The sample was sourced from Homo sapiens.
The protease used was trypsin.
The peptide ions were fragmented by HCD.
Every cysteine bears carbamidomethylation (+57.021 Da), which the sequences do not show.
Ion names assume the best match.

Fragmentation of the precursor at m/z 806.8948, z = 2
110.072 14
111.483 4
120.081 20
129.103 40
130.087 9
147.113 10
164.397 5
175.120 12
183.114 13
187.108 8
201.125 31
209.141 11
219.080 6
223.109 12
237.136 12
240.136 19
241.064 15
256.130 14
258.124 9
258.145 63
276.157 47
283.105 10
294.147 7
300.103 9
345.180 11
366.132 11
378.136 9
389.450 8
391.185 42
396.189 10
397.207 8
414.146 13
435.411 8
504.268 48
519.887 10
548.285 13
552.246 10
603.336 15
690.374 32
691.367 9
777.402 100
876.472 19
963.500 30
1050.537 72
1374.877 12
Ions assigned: y1 = 147.113, y2 = 276.157, y3 = 391.185, y4 = 504.268, y5 = 603.336, y6 = 690.374, y7 = 777.402, y8 = 876.472, y9 = 963.500, y10 = 1050.537, b3 = 258.145, b4 = 345.180, y1-H2O = 129.103, y1-NH3 = 130.087, b3-H2O = 240.136, internal-SI-H2O = 183.114, internal-SV = 187.108, internal-SI = 201.125, internal-SM = 219.080
Assignment: GSISSMSSVSSVLDEK
Certainty: confident
Also possible: none found
Mods: none | Elemental formula: C65H113N17O28S | Monoisotopic mass: 1611.7662 Da | Precursor error: +5.5 ppm | Backbone bonds with an ion: 12 of 15 | Species: Homo sapiens | Precursor neutral mass: 1611.775 Da | Residues the ladder does not order: G1-I3, S5-M6